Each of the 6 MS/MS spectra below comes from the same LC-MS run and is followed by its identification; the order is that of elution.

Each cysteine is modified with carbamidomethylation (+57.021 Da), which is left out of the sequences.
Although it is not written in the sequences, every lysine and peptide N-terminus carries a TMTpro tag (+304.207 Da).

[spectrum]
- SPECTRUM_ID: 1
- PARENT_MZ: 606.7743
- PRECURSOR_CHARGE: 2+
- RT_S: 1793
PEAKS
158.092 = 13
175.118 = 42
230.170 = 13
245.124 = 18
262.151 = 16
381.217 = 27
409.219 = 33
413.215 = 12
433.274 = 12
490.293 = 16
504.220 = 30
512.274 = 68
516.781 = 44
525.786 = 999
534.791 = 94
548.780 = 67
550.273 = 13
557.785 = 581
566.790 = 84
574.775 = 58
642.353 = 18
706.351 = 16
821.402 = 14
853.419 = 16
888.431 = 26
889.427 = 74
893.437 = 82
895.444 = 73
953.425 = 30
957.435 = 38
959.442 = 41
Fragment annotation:
y1 +R: 175.118
y2 +S: 262.151
y3 +F: 409.219
b2 +GA: 433.274
b3 +G: 490.293
y1-NH3: 158.092
y2-NH3: 245.124
b5-H3PO4: 706.351
b6-H3PO4: 853.419
p-H3PO4^2+: 557.785
p-CH4SO^2+: 574.775
Suggested sequence: GAGM(+15.99)S(+79.97)FSR
Match confidence: 0.99

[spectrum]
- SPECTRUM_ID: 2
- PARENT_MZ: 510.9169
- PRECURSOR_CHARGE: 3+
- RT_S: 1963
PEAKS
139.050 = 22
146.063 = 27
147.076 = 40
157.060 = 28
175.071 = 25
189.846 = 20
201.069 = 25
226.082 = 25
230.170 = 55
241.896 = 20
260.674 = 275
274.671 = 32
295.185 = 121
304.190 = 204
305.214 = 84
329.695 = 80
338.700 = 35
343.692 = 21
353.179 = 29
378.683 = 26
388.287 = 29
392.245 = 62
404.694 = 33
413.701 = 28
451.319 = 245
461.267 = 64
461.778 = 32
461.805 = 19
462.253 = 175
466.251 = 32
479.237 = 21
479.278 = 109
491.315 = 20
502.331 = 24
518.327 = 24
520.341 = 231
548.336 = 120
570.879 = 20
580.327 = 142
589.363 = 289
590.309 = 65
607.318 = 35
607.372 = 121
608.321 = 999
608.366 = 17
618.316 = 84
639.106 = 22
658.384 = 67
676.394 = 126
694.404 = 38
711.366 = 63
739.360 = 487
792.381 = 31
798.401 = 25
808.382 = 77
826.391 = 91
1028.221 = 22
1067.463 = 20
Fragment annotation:
y1 +K: 451.319
y2 +S(+79.97): 618.316
y3^2+ +S: 353.179
y4 +S: 792.381
b1 +S: 392.245
b2 +S: 479.278
b3 +E: 608.321
b4 +M: 739.360
b5 +S: 826.391
y2-H3PO4: 520.341
y2-H3PO4^2+: 260.674
y3-H3PO4: 607.372
y3-H3PO4^2+: 304.190
y4-H3PO4: 694.404
b2-H2O: 461.267
b3-H2O: 590.309
b5-H2O: 808.382
a3: 580.327
a4: 711.366
a5: 798.401
internal SS-CO: 147.076
internal SS-H2O: 157.060
internal SS: 175.071
cleaved tag: 305.214
Suggested sequence: SSEMSSS(+79.97)K
Match confidence: 0.99

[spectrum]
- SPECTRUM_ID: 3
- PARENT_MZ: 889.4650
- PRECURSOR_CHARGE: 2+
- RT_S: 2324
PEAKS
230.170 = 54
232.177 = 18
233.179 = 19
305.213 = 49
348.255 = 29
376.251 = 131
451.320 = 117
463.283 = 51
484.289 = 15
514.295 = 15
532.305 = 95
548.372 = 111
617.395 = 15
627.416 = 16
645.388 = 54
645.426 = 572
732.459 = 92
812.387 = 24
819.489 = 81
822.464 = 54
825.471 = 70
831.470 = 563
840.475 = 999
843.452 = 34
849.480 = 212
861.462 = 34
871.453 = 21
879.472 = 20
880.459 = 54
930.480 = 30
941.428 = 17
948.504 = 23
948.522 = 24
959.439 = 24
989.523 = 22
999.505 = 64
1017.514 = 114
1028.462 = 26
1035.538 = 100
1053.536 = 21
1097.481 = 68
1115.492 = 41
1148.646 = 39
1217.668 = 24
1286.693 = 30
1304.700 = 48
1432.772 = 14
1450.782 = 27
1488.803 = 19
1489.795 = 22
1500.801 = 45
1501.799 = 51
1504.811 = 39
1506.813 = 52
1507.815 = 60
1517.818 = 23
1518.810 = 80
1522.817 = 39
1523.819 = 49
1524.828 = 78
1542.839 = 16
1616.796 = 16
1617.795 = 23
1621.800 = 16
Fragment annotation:
y1 +K: 451.320
y2 +P: 548.372
y3 +P: 645.426
y4 +S: 732.459
y5 +S: 819.489
y8 +LSE: 1148.646
b1 +A: 376.251
b2 +S: 463.283
b6: 959.439
y3-H2O: 627.416
y9-H3PO4: 1217.668
y10-H3PO4: 1304.700
b3-H3PO4: 532.305
b4-H3PO4: 645.388
b5-H2O: 812.387
b6-H3PO4: 861.462
b6-H2O: 941.428
b7-H2O: 1028.462
b8-H2O: 1115.492
a1: 348.255
p-H3PO4^2+: 840.475
p-H2O^2+: 880.459
cleaved tag: 305.213
Suggested sequence: ASS(+79.97)LSESSPPK
Match confidence: 0.99

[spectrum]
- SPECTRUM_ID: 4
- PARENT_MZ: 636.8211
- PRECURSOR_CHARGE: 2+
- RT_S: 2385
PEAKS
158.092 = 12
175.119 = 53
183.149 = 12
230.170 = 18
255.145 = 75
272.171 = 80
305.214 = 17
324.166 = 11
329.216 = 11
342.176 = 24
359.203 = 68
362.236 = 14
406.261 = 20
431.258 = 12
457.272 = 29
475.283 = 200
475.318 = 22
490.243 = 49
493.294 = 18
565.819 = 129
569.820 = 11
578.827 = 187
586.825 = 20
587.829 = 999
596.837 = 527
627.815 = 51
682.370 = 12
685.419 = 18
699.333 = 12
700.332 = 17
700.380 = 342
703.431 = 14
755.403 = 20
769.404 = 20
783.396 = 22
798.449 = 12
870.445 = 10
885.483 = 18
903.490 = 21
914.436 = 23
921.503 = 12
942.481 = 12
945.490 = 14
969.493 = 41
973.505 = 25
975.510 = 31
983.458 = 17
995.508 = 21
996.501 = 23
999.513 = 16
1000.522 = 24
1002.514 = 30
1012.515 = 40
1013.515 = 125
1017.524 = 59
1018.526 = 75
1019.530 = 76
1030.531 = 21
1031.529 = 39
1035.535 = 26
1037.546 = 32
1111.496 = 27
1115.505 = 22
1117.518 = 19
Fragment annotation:
y1 +R: 175.119
y2 +P: 272.171
y3 +S: 359.203
y4 +M: 490.243
y6 +PI: 700.380
b1 +T: 406.261
b4 +S(+79.97)PI: 783.396
b5 +M: 914.436
y1-NH3: 158.092
y2-NH3: 255.145
y3-NH3: 342.176
y6-H2O: 682.370
y7-H3PO4: 769.404
b2-H3PO4: 475.283
b4-H3PO4: 685.419
b6-H3PO4: 903.490
b6-H2O: 983.458
a4: 755.403
p-H3PO4^2+: 587.829
p-H2O^2+: 627.815
cleaved tag: 305.214
Suggested sequence: TS(+79.97)PIMSPR
Match confidence: 0.99

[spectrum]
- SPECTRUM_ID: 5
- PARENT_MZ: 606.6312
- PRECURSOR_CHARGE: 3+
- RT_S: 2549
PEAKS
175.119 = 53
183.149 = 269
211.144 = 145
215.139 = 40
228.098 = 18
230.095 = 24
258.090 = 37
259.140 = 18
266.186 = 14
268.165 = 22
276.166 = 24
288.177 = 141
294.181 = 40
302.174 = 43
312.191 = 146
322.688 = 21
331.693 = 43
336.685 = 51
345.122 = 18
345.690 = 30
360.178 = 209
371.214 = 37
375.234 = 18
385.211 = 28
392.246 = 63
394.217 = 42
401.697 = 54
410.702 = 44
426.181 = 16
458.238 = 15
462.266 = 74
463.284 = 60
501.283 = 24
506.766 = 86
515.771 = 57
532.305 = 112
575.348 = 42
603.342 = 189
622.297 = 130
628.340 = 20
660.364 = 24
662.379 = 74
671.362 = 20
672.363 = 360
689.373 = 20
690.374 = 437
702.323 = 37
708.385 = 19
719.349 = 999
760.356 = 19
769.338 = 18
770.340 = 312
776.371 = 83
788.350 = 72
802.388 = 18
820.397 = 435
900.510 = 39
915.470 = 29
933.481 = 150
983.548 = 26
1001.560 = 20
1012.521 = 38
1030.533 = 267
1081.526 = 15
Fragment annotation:
y1 +R: 175.119
y2 +T: 276.166
y3 +V: 375.234
y4 +S: 462.266
y5 +C: 622.297
y6 +P: 719.349
y6^2+: 360.178
y7 +T: 820.397
y7^2+: 410.702
y8 +L: 933.481
y9 +P: 1030.533
y9^2+: 515.771
b1 +S: 392.246
b2 +A: 463.284
b5 +S(+79.97)AS: 788.350
y2-NH3: 259.140
y6-NH3: 702.323
y7-H2O: 802.388
y7-H2O^2+: 401.697
y8-H2O: 915.470
y8-H2O^2+: 458.238
y9-H2O: 1012.521
y9-H2O^2+: 506.766
b3-H3PO4: 532.305
b4-H3PO4: 603.342
b5-H3PO4: 690.374
b5-H2O: 770.340
b7-H3PO4: 900.510
b8-H3PO4: 1001.560
b8-H2O: 1081.526
a5: 760.356
internal PL-CO: 183.149
internal PL: 211.144
internal LT: 215.139
internal PC-CO: 230.095
internal PC: 258.090
internal PLT-H2O: 294.181
internal PLT: 312.191
internal PCS: 345.122
Suggested sequence: SAS(+79.97)ASPLTPCSVTR
Match confidence: 0.98

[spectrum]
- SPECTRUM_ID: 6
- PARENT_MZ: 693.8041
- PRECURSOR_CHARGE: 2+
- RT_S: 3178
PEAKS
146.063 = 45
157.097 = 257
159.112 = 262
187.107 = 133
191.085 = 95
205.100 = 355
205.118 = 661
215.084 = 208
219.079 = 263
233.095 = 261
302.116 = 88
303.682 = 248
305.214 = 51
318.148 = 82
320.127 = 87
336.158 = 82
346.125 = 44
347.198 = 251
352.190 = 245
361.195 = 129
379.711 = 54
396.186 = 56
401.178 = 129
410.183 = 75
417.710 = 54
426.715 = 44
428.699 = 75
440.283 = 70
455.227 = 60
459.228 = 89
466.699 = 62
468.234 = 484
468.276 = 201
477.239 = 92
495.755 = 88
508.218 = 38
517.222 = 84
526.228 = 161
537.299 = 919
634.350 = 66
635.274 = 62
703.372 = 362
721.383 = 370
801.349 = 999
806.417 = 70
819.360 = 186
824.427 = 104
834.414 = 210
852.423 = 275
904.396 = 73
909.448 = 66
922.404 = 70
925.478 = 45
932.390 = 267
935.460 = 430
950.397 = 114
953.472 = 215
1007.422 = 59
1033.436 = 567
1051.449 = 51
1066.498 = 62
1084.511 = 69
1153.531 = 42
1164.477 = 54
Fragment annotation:
y2 +SV: 205.118
y3 +M: 336.158
b1 +Y: 468.276
b2 +S(+79.97): 635.274
b4 +PS: 819.360
b5 +M: 950.397
b6 +T: 1051.449
y2-H2O: 187.107
y3-H2O: 318.148
b2-H3PO4: 537.299
b3-H3PO4: 634.350
b4-H3PO4: 721.383
b4-H2O: 801.349
b5-H3PO4: 852.423
b5-H2O: 932.390
b6-H3PO4: 953.472
b6-H2O: 1033.436
b7-H3PO4: 1084.511
b7-H2O: 1164.477
a1: 440.283
a5: 922.404
internal SM-CO: 191.085
internal MT-CO: 205.100
internal MT-H2O: 215.084
internal SM: 219.079
internal MT: 233.095
internal SMT-H2O: 302.116
internal SMT: 320.127
cleaved tag: 305.214
Suggested sequence: YS(+79.97)PSMTMSV
Match confidence: 0.99

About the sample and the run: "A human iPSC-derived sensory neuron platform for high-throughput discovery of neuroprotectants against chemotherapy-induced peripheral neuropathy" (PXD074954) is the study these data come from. Sampled organism(s): Homo sapiens. Sample details: run type: fraction series; extract: Fe-NTA phosphopeptide enrichment; fraction: 16. The digestion used trypsin. These are HCD spectra acquired on Orbitrap Ascend.